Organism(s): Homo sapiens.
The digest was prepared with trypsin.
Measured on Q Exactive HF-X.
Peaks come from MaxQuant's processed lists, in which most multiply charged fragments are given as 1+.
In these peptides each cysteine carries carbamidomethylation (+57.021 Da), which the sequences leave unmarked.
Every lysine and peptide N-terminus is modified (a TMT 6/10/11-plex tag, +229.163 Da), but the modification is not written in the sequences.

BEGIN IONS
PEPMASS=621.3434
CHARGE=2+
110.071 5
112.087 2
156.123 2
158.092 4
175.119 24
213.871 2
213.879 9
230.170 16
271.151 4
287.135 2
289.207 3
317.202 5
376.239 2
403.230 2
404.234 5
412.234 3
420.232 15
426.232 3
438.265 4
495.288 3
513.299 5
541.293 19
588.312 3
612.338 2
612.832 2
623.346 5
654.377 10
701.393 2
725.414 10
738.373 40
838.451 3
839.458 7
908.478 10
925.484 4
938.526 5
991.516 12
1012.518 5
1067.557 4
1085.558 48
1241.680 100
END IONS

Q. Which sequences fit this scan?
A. SSHIANVER (confidence 99%)

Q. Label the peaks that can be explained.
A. imm. H at 110.071 | imm. R-NH3 at 112.087 | y1-NH3 at 158.092 | y1 at 175.119 | tag ion at 230.170 | y2-NH3 at 287.135 | a1 at 289.207 | b1 at 317.202 | a2 at 376.239 | y3 at 403.230 | b2 at 404.234 | b6²⁺ at 420.232 | a3 at 513.299 | b3 at 541.293 | y5 at 588.312 | precursor-H2O²⁺ at 612.338 | precursor-NH3²⁺ at 612.832 | b4 at 654.377 | y6 at 701.393 | b5 at 725.414 | y7 at 838.451 | b6 at 839.458 | y8 at 925.484 | b7 at 938.526 | precursor at 1241.680